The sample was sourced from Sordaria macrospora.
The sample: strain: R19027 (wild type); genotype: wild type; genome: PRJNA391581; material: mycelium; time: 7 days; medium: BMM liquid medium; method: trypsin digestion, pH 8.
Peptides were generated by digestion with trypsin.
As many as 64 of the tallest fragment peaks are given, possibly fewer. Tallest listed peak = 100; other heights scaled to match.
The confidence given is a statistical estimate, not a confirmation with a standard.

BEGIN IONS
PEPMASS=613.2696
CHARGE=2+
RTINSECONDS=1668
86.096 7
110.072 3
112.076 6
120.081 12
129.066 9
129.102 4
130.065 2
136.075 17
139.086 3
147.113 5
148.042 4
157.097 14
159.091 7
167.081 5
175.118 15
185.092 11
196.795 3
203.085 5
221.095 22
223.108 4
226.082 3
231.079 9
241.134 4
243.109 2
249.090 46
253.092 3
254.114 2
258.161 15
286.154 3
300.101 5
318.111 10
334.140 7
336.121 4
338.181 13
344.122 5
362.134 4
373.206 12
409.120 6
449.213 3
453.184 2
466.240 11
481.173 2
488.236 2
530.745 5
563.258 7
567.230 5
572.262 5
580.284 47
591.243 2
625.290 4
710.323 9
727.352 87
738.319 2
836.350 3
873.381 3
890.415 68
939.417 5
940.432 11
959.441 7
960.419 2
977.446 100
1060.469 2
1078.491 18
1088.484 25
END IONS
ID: M[Oxidation]TSYFNQYR (confident)
Calculated monoisotopic mass: 1224.5234 Da | Matched intensity: 71% | Cleavages seen: 8 of 8 | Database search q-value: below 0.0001 | Protein match: Peptidase M43 pregnancy-associated plasma-A domain-containing protein (SMACR_06893, A0A8S8ZXD6)
Ion assignments: 175.118 y1 | 338.181 y2 | 466.240 y3 | 580.284 y4 | 727.352 y5 | 890.415 y6 | 977.446 y7 | 1078.491 y8 | 249.090 b2 | 336.121 b3 | 449.213 y3-NH3 | 563.258 y4-NH3 | 710.323 y5-NH3 | 873.381 y6-NH3 | 959.441 y7-H2O | 960.419 y7-NH3 | 530.745 y8-H2O(2+) | 185.092 b2-CH4SO | 231.079 b2-H2O | 318.111 b3-H2O | 481.173 b4-H2O | 221.095 a2 | 243.109 NQ internal | 120.081 F immonium | 136.075 Y immonium